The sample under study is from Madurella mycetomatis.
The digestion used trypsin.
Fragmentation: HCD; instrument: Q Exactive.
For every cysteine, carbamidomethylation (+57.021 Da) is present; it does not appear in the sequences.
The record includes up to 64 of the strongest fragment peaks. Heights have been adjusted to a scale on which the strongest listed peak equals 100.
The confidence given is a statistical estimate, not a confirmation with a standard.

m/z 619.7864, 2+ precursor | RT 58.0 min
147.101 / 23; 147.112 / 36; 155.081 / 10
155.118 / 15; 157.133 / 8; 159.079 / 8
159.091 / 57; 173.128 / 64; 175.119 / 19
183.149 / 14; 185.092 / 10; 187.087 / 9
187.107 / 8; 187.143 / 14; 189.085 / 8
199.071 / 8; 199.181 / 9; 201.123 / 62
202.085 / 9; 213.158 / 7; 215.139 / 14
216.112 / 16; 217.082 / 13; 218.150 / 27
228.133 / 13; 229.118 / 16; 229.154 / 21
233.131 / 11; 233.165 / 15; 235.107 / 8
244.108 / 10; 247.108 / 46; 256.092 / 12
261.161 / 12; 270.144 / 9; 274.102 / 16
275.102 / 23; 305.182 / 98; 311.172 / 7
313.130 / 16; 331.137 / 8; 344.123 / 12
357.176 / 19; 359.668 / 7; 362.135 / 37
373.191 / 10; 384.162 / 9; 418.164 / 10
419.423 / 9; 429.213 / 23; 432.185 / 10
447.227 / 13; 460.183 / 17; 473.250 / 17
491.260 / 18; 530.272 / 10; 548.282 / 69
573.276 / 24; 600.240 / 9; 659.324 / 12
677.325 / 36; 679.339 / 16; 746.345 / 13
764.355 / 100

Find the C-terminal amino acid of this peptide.
K = lysine.

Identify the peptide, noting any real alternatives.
{"[Gln->pyro-Glu]-QYSLSEGWSAK": "high"}

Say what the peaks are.
147.112 y1
218.150 y2
305.182 y3
491.260 y4
548.282 y5
677.325 y6
764.355 y7
275.102 b2
362.135 b3
201.123 y2-NH3
473.250 y4-H2O
530.272 y5-H2O
746.345 y7-H2O
344.123 b3-H2O
247.108 a2
189.085 int(SE-CO)
199.071 int(SE-H2O)
216.112 int(GW-CO)
217.082 int(SE)
244.108 int(GW)
256.092 int(SEG-H2O)
274.102 int(SEG)
313.130 int(GWS-H2O)
331.137 int(GWS)
460.183 int(SEGW)
159.091 imm. W

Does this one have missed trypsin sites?
No.

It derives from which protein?
nitric oxide dioxygenase (MMYC01_207155, A0A175W1X2), residues 209 to 219.

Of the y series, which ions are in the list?
y1, y2, y3, y4, y5, y6 and y7.